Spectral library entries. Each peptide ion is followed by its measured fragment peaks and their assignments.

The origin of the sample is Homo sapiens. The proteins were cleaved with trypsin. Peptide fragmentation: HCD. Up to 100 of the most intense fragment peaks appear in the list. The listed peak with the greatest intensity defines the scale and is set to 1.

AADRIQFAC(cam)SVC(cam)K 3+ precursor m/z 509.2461
101.071 <0.067> immonium Q
101.108 <0.032> immonium K
102.055 <0.087>
104.017 <0.030>
104.053 <0.037>
110.072 <0.226>
112.087 <0.031> immonium R-NH3
115.087 <0.207> a2
120.081 <0.438> immonium F
129.066 <0.039>
129.102 <1.000> y1-H2O
130.065 <0.028>
130.086 <0.185> y1-NH3
133.043 <0.138> immonium C(cam)
136.075 <0.098>
141.102 <0.045>
143.081 <0.079> b2
143.118 <0.240>
147.113 <0.219> y1
157.133 <0.025>
158.092 <0.026>
159.092 <0.078>
159.112 <0.041>
166.061 <0.029>
171.113 <0.099>
173.128 <0.107>
175.119 <0.118>
185.128 <0.026>
187.108 <0.034>
191.118 <0.035>
197.128 <0.048>
197.165 <0.092>
201.123 <0.039>
215.139 <0.027>
217.133 <0.025>
218.150 <0.054>
221.126 <0.027>
223.156 <0.027>
225.159 <0.034>
226.118 <0.028>
230.149 <0.041>
234.124 <0.026>
240.133 <0.045>
242.185 <0.035>
248.070 <0.027>
250.152 <0.031>
251.150 <0.057>
255.108 <0.031>
256.165 <0.049>
272.170 <0.029>
272.663 <0.033>
288.203 <0.028>
289.132 <0.054> y2-H2O
290.116 <0.038> y2-NH3
294.148 <0.077>
307.143 <0.303> y2
329.127 <0.048> C(cam)SV-H2O internal
331.234 <0.030>
341.253 <0.030>
343.238 <0.029>
347.137 <0.043> C(cam)SV internal
357.170 <0.051>
369.249 <0.083>
379.205 <0.034>
387.716 <0.035>
406.211 <0.054> y3
407.235 <0.050>
414.208 <0.087> b4
419.139 <0.028>
460.277 <0.032>
465.232 <0.029>
482.333 <0.028>
485.283 <0.031>
493.243 <0.086> y4
499.302 <0.024>
513.278 <0.049> DRIQ internal
514.219 <0.037>
527.293 <0.050> b5
544.326 <0.024>
584.313 <0.037>
598.391 <0.031>
627.361 <0.039>
653.271 <0.111> y5
655.353 <0.163> b6
662.322 <0.053>
684.328 <0.023>
692.326 <0.038> y11^2
711.475 <0.081>
724.308 <0.068> y6
731.373 <0.044>
749.366 <0.209>
774.424 <0.074> a7
775.472 <0.079>
802.416 <0.066> b7
804.399 <0.037>
824.562 <0.030>
848.433 <0.083>
871.375 <0.027> y7
917.469 <0.033>
1049.510 <0.039>
Probability correct: 99%

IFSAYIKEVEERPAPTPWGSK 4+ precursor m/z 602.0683
103.055 <0.031>
104.053 <0.034>
110.071 <0.034>
120.081 <1.000> immonium F
129.102 <0.693> y1-H2O
130.065 <0.102>
130.086 <0.133> y1-NH3
131.082 <0.146> SA-CO internal
136.076 <0.853> immonium Y
147.113 <0.203> y1
155.118 <0.456>
159.076 <0.071> SA internal
159.092 <0.051> immonium W
162.091 <0.034>
169.097 <0.032> PA internal
173.129 <0.071>
183.113 <0.045>
199.108 <0.031> PT internal
201.123 <0.088>
203.121 <0.696>
207.112 <0.182> FS-CO internal
216.134 <0.057> y2-H2O
217.097 <0.153> FS-H2O internal
231.116 <0.466>
233.165 <0.596> a2
234.144 <0.135> y2
235.108 <0.138> FS internal
240.134 <0.049>
242.186 <0.083> IK internal
249.159 <0.150> YI-CO internal
256.145 <0.052> PW-CO internal
260.196 <0.039>
261.160 <0.119> b2
277.118 <0.078>
277.154 <0.039> YI internal
284.138 <0.055> PW internal
288.134 <0.208> FSA-H2O internal
291.166 <0.311> y3
306.144 <0.082> FSA internal
315.166 <0.048>
322.140 <0.339> SAY internal
330.183 <0.052> b3-H2O
341.158 <0.037> PWG internal
348.191 <0.032> b3
373.281 <0.043>
407.229 <0.036>
435.224 <0.046> SAYI internal
441.213 <0.080>
460.313 <0.065>
469.208 <0.063> FSAY internal
477.245 <0.068> y4
554.293 <0.030>
556.287 <0.042> y5-H2O
561.360 <0.154>
570.963 <0.049> y15^3
574.298 <0.326> y5
598.315 <0.046>
604.315 <0.037> y11-H2O^2
613.319 <0.158> y11^2
616.327 <0.036>
652.341 <0.031>
660.429 <0.066>
663.018 <0.063> y17^3
663.676 <0.046>
675.341 <0.034> y6
677.840 <0.053> y12^2
687.026 <0.059>
692.357 <0.043>
710.360 <0.038>
715.701 <0.088> y19^3
716.036 <0.147> y19^3 13C
719.362 <0.029>
727.374 <0.157> y13^2
764.731 <0.069> y20^3
765.058 <0.111>
771.403 <0.050>
772.399 <0.128> y7
774.474 <0.169>
782.894 <0.089> y14-H2O^2
783.393 <0.099> y14-H2O^2 13C
791.897 <0.270> y14^2
846.937 <0.051> y15-H2O^2
855.943 <0.390> y15^2
856.443 <0.453> y15^2 13C
875.519 <0.412>
912.487 <0.185> y16^2
939.491 <0.032>
940.489 <0.123> y9
974.588 <0.477>
991.484 <0.037>
994.018 <0.092> y17^2
1009.497 <0.050>
1105.631 <0.072>
1119.571 <0.038>
1137.570 <0.039> y20-H2O^2
1225.616 <0.034>
1355.661 <0.037>
1453.724 <0.033>
1582.748 <0.032>
1583.775 <0.030>
Probability correct: 99%

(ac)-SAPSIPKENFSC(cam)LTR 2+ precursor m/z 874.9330
101.071 <0.032>
120.081 <0.045> immonium F
129.102 <0.255>
136.075 <0.061>
147.113 <0.039>
157.097 <0.124>
157.133 <0.046>
167.081 <0.323>
169.133 <0.051>
173.129 <0.019>
175.118 <0.118> y1
176.019 <0.033>
178.052 <0.155>
179.037 <0.019>
183.076 <0.079> b2-H2O
185.091 <0.379>
185.128 <0.048>
201.087 <0.031> b2
210.025 <0.302>
211.008 <0.035>
212.021 <0.030>
212.040 <0.029>
217.137 <0.035>
226.154 <0.148>
227.102 <0.053>
232.075 <0.032>
238.118 <0.099> APS-H2O internal
252.170 <0.058>
255.145 <0.035>
256.128 <0.098> APS internal
268.165 <0.018>
270.180 <0.156>
272.170 <0.089>
280.164 <0.174> PSI-H2O internal
298.139 <0.147> b3
298.175 <0.060> PSI internal
317.126 <0.097>
323.206 <0.018>
324.156 <0.053>
327.202 <0.027>
331.143 <0.040>
339.165 <0.042>
341.217 <0.049>
349.150 <0.063> NFS internal
351.203 <0.036>
353.146 <0.059>
355.159 <0.034>
355.198 <0.042> PKE internal
357.177 <0.061> a4
367.160 <0.461> b4-H2O
385.170 <0.193> b4
388.164 <0.042>
402.176 <0.027>
430.210 <0.019>
452.205 <0.032>
452.253 <0.040>
469.237 <0.034> PKEN internal
473.252 <0.076>
480.243 <0.076> b5-H2O
481.252 <0.023>
501.249 <0.084>
502.251 <0.105>
503.243 <0.031>
530.226 <0.020>
559.273 <0.035>
570.310 <0.035>
577.783 <0.053> y9^2
580.270 <0.040>
614.336 <0.029>
615.331 <0.039>
616.313 <0.018>
626.310 <0.264> y10^2
636.312 <0.048> y5
671.351 <0.036>
672.353 <0.058>
682.855 <0.038> y11^2
707.418 <0.323>
733.875 <0.041>
773.389 <0.020>
774.891 <0.068> y13^2
775.399 <0.076> y13^2 13C
781.900 <0.283>
782.401 <0.548>
836.463 <0.060>
856.375 <0.087>
897.423 <0.100> y7
950.456 <0.039>
983.528 <0.059>
1026.467 <0.164> y8
1111.578 <0.032>
1112.572 <0.050>
1154.551 <0.064> y9
1234.585 <0.082> y10-NH3
1235.608 <0.063>
1251.612 <1.000> y10
1265.636 <0.067>
1266.614 <0.037>
1451.718 <0.035> y12
1465.724 <0.051>
1548.773 <0.018> y13
Probability correct: 99%